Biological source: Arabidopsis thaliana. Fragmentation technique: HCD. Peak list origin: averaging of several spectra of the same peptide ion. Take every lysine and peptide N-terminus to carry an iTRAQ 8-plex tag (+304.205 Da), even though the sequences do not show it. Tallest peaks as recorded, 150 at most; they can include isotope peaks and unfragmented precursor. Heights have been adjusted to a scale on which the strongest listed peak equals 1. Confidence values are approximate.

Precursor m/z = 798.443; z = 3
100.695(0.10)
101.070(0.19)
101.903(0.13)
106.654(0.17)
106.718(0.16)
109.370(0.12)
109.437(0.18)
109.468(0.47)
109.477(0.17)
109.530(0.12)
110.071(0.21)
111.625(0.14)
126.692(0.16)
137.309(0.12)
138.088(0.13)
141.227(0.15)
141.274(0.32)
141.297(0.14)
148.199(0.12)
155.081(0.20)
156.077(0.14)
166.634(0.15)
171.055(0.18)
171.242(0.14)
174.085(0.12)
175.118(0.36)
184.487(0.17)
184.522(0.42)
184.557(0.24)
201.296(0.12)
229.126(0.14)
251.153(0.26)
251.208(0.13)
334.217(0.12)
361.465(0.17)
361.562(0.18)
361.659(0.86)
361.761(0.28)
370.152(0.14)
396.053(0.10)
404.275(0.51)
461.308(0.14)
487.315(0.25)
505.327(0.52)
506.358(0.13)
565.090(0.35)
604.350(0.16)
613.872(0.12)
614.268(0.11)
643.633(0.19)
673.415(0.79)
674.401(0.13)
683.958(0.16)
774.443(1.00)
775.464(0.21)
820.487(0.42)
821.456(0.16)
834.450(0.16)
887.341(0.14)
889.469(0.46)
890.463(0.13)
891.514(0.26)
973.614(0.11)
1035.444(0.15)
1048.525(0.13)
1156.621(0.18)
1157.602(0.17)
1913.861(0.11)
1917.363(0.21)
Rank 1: VTPAFAAQFPGLN(+0.98)GLGLSTAR
Confidence: high, 99%
Chemical formula: C102[13C]7H173N28[15N]O31; Theoretical neutral mass: 2392.3057 Da; Backbone bonds with an ion: 10 of 20; Species: Arabidopsis thaliana
Identified fragments:
101.070 Imm-Q
175.118 y1
229.126 y2-NH3
404.275 b1
487.315 b2-H2O
505.327 b2
604.350 y6
673.415 b4
774.443 y8
820.487 b5
889.469 y9
890.463 y9 M+1
891.514 b6
1156.621 y12